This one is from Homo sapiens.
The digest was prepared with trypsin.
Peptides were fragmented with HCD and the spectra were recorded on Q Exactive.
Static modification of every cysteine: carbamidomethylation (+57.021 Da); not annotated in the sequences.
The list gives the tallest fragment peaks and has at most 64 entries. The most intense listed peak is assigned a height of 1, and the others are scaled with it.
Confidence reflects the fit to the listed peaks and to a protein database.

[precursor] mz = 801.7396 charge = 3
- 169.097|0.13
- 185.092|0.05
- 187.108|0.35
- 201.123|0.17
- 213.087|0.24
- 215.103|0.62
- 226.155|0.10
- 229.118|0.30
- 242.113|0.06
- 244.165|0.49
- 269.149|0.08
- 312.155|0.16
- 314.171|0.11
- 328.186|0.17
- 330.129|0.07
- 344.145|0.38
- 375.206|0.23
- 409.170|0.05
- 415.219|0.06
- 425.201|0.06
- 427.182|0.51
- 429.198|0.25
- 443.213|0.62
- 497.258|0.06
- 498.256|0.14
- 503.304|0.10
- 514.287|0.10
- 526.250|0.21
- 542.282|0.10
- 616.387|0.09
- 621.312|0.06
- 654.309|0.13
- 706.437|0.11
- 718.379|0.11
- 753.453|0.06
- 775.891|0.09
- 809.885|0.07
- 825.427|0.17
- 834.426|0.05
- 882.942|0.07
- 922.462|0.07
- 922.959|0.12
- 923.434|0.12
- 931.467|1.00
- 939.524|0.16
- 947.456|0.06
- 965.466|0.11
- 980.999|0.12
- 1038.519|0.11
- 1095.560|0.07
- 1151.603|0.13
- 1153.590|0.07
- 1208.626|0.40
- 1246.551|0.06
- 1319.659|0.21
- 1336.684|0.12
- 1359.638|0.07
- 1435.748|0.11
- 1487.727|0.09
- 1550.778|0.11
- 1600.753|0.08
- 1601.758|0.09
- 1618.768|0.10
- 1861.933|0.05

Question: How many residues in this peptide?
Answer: Residue count: 21.

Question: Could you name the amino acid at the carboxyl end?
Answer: K, lysine.

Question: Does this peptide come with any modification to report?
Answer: No, there is none to report.

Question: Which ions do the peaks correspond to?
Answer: 185.092 int. PD-CO, 187.108 a2, 201.123 int. DI-CO, 213.087 int. PD, 215.103 b2, 226.155 y2-H2O, 229.118 int. DI, 244.165 y2, 312.155 int. DVP, 314.171 int. VDV, 328.186 b3, 330.129 int. DVD, 344.145 int. DID, 375.206 y3, 415.219 a4, 425.201 b4-H2O, 427.182 int. DVPD, 429.198 int. DVDV, 443.213 b4, 503.304 y4, 514.287 a5, 526.250 int. PDVDV, 542.282 b5, 616.387 y5, 654.309 int. PDVDVQ, 718.379 y12²⁺, 775.891 y13²⁺, 825.427 y14²⁺, 882.942 y15²⁺, 922.462 y16-H2O²⁺, 922.959 y16-NH3²⁺, 931.467 y16²⁺, 939.524 y7, 980.999 y17²⁺, 1038.519 y18²⁺, 1151.603 y9, 1208.626 y10, 1319.659 y11-NH3, 1336.684 y11, 1435.748 y12, 1550.778 y13, 1861.933 y16

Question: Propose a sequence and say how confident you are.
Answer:
1. VDIDVPDVDVQGPDWHLKMPK (99%)